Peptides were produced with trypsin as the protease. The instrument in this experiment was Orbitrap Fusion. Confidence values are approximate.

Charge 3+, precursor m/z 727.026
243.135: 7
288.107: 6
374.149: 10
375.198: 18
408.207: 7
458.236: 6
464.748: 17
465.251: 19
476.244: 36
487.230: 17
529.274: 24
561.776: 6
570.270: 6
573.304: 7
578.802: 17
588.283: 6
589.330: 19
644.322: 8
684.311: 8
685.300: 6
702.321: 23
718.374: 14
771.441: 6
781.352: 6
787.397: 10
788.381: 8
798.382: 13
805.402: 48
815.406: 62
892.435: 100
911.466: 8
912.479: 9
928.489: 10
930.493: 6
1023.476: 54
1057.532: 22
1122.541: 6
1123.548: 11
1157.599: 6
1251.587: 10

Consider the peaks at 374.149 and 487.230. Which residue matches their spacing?
Observed difference: 113.081. Matching residue: leucine or isoleucine (L/I). Residue mass: 113.084.

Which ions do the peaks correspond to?
mz,ion
375.20,y3 +NNK
476.24,y4 +T
589.33,y5 +L
718.37,y6 +E
805.40,y7 +S
892.44,y8 +S
1023.48,y9 +M
1122.54,y10 +V
561.78,y10²⁺
1251.59,y11 +E
374.15,b3 +NQM
487.23,b4 +L
588.28,b5 +T
702.32,b6 +N
815.41,b7 +L
928.49,b8 +L
1057.53,b9 +E
458.24,y4-H2O
787.40,y7-H2O
788.38,y7-NH3
570.27,b5-H2O
684.31,b6-H2O
685.30,b6-NH3
798.38,b7-NH3
911.47,b8-NH3
243.14,int LE

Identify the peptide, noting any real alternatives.
NQMLTNLLEVMSSELTNNK
Certainty: 99%
Alternatives: none

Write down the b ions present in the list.
b3, b4, b5, b6, b7, b8 and b9.